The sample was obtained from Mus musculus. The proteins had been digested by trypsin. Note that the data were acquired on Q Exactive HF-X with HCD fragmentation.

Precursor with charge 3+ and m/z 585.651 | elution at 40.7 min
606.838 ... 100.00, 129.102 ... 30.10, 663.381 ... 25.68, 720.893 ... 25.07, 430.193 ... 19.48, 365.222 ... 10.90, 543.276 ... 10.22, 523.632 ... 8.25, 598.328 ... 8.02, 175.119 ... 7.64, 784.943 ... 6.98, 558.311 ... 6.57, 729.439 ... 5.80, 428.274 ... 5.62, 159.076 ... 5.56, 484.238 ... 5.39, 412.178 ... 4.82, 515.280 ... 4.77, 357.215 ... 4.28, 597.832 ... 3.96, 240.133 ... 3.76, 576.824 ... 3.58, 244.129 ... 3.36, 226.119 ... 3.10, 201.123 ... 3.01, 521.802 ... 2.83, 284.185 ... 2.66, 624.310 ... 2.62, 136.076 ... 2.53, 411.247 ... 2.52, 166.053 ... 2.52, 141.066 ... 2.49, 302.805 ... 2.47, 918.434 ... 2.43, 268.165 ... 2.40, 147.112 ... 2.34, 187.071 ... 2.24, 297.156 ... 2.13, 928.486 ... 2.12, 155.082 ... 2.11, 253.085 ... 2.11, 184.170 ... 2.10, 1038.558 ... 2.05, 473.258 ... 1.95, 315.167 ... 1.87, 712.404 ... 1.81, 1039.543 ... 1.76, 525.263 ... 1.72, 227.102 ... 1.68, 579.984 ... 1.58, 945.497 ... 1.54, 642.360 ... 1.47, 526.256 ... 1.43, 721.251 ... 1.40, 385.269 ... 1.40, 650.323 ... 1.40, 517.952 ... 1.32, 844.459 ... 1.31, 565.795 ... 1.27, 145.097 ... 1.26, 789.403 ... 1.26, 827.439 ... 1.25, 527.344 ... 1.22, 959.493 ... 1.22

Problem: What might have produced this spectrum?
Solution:
1. GEKDIPGLTDTTVPRR 0.99

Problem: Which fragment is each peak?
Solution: {"y_1 +R": 175.119, "y_3 +PR": 428.274, "y_4 +V": 527.344, "y_6 +TT": 729.439, "y_6++": 365.222, "y_7 +D": 844.459, "y_8++ +T": 473.258, "y_10++ +GL": 558.311, "y_11++ +P": 606.838, "y_12++ +I": 663.381, "y_13++ +D": 720.893, "y_14++ +K": 784.943, "y_14+++": 523.632, "b_2 +GE": 187.071, "b_3 +K": 315.167, "b_4 +D": 430.193, "b_5 +I": 543.276, "y_3-NH3": 411.247, "y_6-NH3": 712.404, "y_7-NH3": 827.439, "y_8-NH3": 928.486, "y_11-H2O++": 597.832, "y_11-NH3++": 598.328, "b_3-H2O": 297.156, "b_4-H2O": 412.178, "b_5-H2O": 525.263, "b_5-NH3": 526.256, "a_2": 159.076, "a_5": 515.280, "internal PG": 155.082, "internal TV": 201.123, "internal KD": 244.129, "internal IPG": 268.165, "internal KDI": 357.215, "internal PGLTD": 484.238}